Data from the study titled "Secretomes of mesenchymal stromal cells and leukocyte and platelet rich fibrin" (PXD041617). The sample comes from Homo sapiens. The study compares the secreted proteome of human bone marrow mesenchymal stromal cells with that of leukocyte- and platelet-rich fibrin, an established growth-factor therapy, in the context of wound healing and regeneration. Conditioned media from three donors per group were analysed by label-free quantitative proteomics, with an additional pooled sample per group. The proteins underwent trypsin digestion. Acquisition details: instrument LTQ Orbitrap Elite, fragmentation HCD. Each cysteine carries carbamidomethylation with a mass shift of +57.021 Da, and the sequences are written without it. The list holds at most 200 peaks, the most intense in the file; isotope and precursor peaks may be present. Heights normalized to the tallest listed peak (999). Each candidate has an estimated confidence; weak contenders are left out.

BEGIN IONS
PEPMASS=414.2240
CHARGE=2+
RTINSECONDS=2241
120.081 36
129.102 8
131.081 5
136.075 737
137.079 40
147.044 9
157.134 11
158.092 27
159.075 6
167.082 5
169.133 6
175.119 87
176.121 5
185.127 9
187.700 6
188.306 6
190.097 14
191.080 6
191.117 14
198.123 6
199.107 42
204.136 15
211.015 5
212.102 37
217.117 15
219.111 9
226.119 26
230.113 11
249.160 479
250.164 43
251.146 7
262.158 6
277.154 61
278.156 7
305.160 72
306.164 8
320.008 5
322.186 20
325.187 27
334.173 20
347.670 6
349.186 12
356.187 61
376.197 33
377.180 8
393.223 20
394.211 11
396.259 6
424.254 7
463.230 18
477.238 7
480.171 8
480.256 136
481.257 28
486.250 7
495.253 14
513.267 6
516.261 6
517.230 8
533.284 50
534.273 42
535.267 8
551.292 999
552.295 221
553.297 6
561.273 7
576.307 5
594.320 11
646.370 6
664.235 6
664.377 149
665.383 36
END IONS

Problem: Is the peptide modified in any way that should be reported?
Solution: Nope.

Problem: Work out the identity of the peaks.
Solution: 120.081 -> imm. F, 131.081 -> internal AS-CO, 136.075 -> imm. Y, 137.079 -> imm. Y iso1, 157.134 -> internal IA-CO, 158.092 -> y(1)-NH3, 159.075 -> internal AS, 175.119 -> y(1), 176.121 -> y(1) iso1, 185.127 -> internal IA, 191.117 -> internal AF-CO, 212.102 -> internal ASA-H2O, 219.111 -> internal AF, 230.113 -> internal ASA, 249.160 -> a(2), 250.164 -> a(2) iso1, 277.154 -> b(2), 278.156 -> b(2) iso1, 305.160 -> y(2)-NH3, 306.164 -> y(2)-NH3 iso1, 322.186 -> y(2), 376.197 -> y(3)-NH3, 377.180 -> internal ASAF, 393.223 -> y(3), 463.230 -> y(4)-NH3, 480.256 -> y(4), 481.257 -> y(4) iso1, 533.284 -> y(5)-H2O, 551.292 -> y(5), 552.295 -> y(5) iso1, 553.297 -> y(5) iso2, 646.370 -> y(6)-H2O, 664.377 -> y(6), 665.383 -> y(6) iso1

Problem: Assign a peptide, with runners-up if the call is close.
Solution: YIASAFR 0.99

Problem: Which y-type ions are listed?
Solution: y1, y2, y3, y4, y5 and y6.

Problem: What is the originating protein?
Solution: Alpha-1-acid glycoprotein 2 (ORM2, P19652), residues 45 to 51 (shared; other genes: 1).

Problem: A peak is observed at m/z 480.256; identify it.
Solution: What appears at m/z 480.256 is y(4), namely the last 4 residues (SAFR), charge 1+.